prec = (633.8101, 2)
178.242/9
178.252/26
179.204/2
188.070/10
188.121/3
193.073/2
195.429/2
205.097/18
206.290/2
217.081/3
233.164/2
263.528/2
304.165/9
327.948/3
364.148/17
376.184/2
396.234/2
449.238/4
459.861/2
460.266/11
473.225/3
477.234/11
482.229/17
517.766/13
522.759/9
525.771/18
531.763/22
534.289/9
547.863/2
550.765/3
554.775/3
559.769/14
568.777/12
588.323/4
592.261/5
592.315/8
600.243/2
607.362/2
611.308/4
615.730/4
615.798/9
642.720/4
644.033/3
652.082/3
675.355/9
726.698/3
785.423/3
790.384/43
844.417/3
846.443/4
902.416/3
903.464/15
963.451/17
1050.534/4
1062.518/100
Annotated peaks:
m/z 205.097: y1 +W
m/z 304.165: y2 +V
m/z 460.266: y3 +R
m/z 588.323: y4 +Q
m/z 675.355: y5 +S
m/z 790.384: y6 +D
m/z 903.464: y7 +I
m/z 1050.534: y8 +F
m/z 525.771: y8 2+
m/z 217.081: b2 +SE
m/z 364.148: b3 +F
m/z 477.234: b4 +I
m/z 592.261: b5 +D
m/z 963.451: b8 +SQR
m/z 482.229: b8 2+
m/z 1062.518: b9 +V
m/z 531.763: b9 2+
m/z 473.225: b8-H2O 2+
m/z 522.759: b9-H2O 2+
m/z 449.238: a4
m/z 376.184: int FID
Top candidate: SEFIDSQRVW
ID confidence: 99%
Alternatives: nothing close
Modified residues: none | Formula: C57H83N15O18 | Calculated mass: 1265.6041 Da | Precursor mass error: +1.3 ppm | Backbone bonds with an ion: 8 of 9 | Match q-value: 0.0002 | Protein: Pre-mRNA-processing-splicing factor 8 (PRPF8, Q6P2Q9) | Taxon: Homo sapiens | Observed mass: 1265.606 Da | Order taken from the database: S1-E2

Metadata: Species: Homo sapiens. A protease was not used on the sample before the peptides were measured. Peptide fragmentation: CID.